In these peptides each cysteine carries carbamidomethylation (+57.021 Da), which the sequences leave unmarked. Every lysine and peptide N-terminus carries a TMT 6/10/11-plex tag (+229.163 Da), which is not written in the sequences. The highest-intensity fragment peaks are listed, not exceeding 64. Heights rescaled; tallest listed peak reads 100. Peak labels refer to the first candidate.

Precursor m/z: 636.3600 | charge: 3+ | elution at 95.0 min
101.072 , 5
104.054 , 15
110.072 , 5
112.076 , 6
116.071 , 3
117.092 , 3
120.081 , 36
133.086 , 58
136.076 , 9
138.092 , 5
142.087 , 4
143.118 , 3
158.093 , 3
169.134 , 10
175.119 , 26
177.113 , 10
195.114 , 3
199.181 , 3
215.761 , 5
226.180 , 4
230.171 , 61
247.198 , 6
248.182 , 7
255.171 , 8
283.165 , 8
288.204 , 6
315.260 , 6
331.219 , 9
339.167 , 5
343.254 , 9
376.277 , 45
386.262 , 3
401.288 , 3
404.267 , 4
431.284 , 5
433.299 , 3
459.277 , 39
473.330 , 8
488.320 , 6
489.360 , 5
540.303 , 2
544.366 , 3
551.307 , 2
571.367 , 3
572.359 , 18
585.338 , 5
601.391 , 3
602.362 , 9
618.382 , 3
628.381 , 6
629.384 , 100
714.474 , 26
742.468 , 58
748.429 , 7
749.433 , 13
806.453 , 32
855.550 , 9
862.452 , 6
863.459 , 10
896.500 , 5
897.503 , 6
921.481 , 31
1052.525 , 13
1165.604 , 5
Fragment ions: {"629.384": "b4", "230.171": "tag ion", "742.468": "b5", "459.277": "b2", "120.081": "Imm-F", "806.453": "y7", "921.481": "y8", "714.474": "a5", "175.119": "y1", "572.359": "b3", "104.054": "Imm-M", "1052.525": "y9", "749.433": "y6", "602.362": "y5", "331.219": "b1", "855.550": "b6", "488.320": "y4", "288.204": "y2", "431.284": "a2", "101.072": "Imm-Q", "585.338": "y5-NH3", "1165.604": "y10", "401.288": "y3", "601.391": "a4", "158.093": "y1-NH3", "544.366": "a3"}
Peptide: TQLGLLMDGFNSLLR (99%)
Modified residues: only the fixed ones
Monoisotopic mass: 1906.0549 Da
Cleavages seen: 14 of 14
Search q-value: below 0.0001
Protein match: Phosphatidylinositol-3-phosphatase SAC1 (Sacm1l, Q9EP69)
Residues: 466-480
Measured neutral mass: 1906.058 Da
Residues the ladder does not order: none

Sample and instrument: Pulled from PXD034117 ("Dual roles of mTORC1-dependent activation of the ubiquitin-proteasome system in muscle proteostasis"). The material is from Mus musculus. Sample details: material: skeletal muscle. Cleavage enzyme: trypsin. Instrument for these spectra: Q Exactive HF.